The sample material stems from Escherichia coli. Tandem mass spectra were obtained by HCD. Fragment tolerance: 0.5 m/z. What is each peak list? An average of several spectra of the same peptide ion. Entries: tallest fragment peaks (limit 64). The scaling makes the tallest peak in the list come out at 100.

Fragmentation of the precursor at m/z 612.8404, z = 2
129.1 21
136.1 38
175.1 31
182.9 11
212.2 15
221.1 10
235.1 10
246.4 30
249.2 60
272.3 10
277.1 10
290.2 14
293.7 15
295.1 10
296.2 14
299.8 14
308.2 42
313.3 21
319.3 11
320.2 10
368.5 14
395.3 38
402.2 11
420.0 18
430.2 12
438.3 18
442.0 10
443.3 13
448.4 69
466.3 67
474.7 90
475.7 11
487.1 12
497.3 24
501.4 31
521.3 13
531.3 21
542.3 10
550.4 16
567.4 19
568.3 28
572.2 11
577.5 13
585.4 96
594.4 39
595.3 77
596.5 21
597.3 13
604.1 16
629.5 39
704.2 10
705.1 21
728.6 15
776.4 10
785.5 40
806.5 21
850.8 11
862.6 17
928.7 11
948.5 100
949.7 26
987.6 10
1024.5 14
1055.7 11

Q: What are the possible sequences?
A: YLYGVKPGATR, probability 99%

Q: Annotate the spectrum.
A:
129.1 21 ?
136.1 38 ?
175.1 31 y1
182.9 11 ?
212.2 15 ?
221.1 10 ?
235.1 10 ?
246.4 30 ?
249.2 60 a2
272.3 10 ?
277.1 10 b2
290.2 14 ?
293.7 15 ?
295.1 10 ?
296.2 14 ?
299.8 14 ?
308.2 42 ?
313.3 21 ?
319.3 11 ?
320.2 10 ?
368.5 14 ?
395.3 38 ?
402.2 11 ?
420.0 18 ?
430.2 12 ?
438.3 18 ?
442.0 10 ?
443.3 13 ?
448.4 69 ?
466.3 67 ?
474.7 90 y9 2+
475.7 11 ?
487.1 12 ?
497.3 24 b4
501.4 31 y5
521.3 13 ?
531.3 21 ?
542.3 10 ?
550.4 16 ?
567.4 19 ?
568.3 28 ?
572.2 11 ?
577.5 13 ?
585.4 96 ?
594.4 39 ?
595.3 77 ?
596.5 21 b5
597.3 13 ?
604.1 16 precursor-H2O 2+
629.5 39 y6
704.2 10 ?
705.1 21 ?
728.6 15 y7
776.4 10 ?
785.5 40 y8
806.5 21 ?
850.8 11 ?
862.6 17 ?
928.7 11 ?
948.5 100 y9
949.7 26 ?
987.6 10 ?
1024.5 14 ?
1055.7 11 ?

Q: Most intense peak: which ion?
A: m/z 948.5 corresponds to y9, i.e. the last 9 residues (YGVKPGATR), charge 1+.

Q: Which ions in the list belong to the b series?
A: b2, b4 and b5.